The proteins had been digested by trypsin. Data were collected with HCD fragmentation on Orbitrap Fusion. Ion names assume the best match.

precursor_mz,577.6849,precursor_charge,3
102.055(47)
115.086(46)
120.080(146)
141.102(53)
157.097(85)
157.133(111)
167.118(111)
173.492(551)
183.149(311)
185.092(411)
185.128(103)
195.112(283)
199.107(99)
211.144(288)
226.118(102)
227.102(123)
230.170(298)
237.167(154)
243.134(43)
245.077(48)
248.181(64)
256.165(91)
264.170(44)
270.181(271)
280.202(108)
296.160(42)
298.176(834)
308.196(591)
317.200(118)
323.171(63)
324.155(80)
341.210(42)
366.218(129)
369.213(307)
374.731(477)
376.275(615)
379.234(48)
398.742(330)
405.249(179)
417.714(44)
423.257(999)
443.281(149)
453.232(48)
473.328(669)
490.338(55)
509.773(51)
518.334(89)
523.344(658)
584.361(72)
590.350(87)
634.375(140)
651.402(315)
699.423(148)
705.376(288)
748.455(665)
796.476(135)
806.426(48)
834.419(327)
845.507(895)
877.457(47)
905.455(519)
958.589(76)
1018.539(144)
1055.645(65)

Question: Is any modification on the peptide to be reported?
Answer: Yes. Modification list: acetylation on the N-terminus and a TMT 6/10/11-plex tag on K14.

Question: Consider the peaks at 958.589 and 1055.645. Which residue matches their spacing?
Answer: The residue matching the gap of 97.056 is proline (P), residue mass 97.053.

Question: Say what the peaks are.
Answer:
- y1 +K(tmt), 376.275
- y2 +F, 523.344
- y3 +Q, 651.402
- y4 +P, 748.455
- y4^2, 374.731
- y5 +P, 845.507
- y5^2, 423.257
- y6 +L, 958.589
- y7 +P, 1055.645
- b2 +(ac)-AA, 185.092
- b3 +L, 298.176
- b4 +A, 369.213
- y3-NH3, 634.375
- y4-NH3^2, 366.218
- a2, 157.097
- a3, 270.181
- internal AL-CO, 157.133
- internal PP-CO, 167.118
- internal PL-CO, 183.149
- internal AL, 185.128
- internal PP, 195.112
- internal PL, 211.144
- internal PQ, 226.118
- internal ALA, 256.165
- internal PLP, 308.196
- internal PPQ, 323.171
- internal APLP, 379.234
- internal PLPP, 405.249
- internal PLPPL, 518.334
- imm F, 120.080
- cleaved tag, 230.170

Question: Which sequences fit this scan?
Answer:
- (ac)-AALAPLPPLPPQFK(tmt) - 99%
Another precursor seems to contribute: (tmt)-NVFDEAILAALEPPEPK(tmt)/4 at m/z 578.58, with b2 443.281, y2 473.328, b3 590.350, y4 699.423, b4 705.376, y5 796.476, b5 834.419, b6 905.455, b7 1018.539